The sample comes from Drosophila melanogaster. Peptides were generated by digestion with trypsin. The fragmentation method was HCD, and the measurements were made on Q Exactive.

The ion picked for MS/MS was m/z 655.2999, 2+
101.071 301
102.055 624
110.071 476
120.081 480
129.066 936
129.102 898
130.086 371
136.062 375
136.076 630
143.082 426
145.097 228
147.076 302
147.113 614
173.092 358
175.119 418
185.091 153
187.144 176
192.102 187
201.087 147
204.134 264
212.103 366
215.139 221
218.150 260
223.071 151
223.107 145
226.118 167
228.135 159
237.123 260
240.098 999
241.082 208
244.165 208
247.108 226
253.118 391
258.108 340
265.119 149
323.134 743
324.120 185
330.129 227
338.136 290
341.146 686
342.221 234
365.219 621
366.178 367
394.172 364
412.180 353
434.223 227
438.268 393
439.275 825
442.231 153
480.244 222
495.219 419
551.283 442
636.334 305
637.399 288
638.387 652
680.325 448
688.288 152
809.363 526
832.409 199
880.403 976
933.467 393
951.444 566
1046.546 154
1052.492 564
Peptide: EQTAAEEADFAK - firm, 99%
Elemental formula: C55H84N14O23
Theoretical neutral mass: 1308.5834 Da
Precursor mass error: +1.4 ppm
Backbone bonds with an ion: 10 of 11
Measured neutral mass: 1308.585 Da
Order not shown by the fragments: E1-Q2
Labelled peaks:
* 240.098 = b2-H2O
* 880.403 = y8
* 129.102 = y1-H2O
* 341.146 = b3-H2O
* 102.055 = a1
* 365.219 = y3
* 147.113 = y1
* 951.444 = y9
* 1052.492 = y10
* 809.363 = y7
* 120.081 = Imm-F
* 680.325 = y6
* 551.283 = y5
* 130.086 = y1-NH3
* 412.180 = b4-H2O
* 258.108 = b2
* 101.071 = Imm-Q
* 218.150 = y2
* 330.129 = int. AEE
* 480.244 = y4
* 241.082 = b2-NH3